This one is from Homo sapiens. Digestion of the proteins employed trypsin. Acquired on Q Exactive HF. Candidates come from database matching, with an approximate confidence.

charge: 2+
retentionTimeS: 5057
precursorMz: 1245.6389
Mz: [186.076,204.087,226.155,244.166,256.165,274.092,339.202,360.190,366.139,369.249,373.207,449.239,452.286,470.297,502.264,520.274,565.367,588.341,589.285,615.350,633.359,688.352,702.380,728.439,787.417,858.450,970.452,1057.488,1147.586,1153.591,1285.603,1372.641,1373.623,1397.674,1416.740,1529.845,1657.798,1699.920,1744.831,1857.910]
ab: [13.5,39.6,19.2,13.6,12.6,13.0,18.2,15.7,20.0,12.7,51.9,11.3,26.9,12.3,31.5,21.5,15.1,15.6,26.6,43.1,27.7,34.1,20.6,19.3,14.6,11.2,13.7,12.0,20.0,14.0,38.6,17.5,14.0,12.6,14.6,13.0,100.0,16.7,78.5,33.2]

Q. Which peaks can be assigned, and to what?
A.
1657.798 → y15
1744.831 → y16
373.207 → y3
615.350 → b6-H2O
688.352 → y6
1857.910 → y17
502.264 → b5-H2O
633.359 → b6
589.285 → y5
520.274 → b5
1147.586 → y11
728.439 → b7-H2O
226.155 → int(PK)
360.190 → b3-H2O
787.417 → y7
369.249 → int(IAAL)
1397.674 → y13
256.165 → int(IAA)
449.239 → b4
858.450 → y8

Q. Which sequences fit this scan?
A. {"YTIAALLSPYSYSTTAVVTN(+0.98)PKE": 0.98}

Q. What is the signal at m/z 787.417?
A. Assignment for m/z 787.417: y7, i.e. the last 7 residues (VVTNPKE), charge 1+.

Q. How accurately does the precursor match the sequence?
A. Theoretical m/z 1245.6361; mass error +2.2 ppm.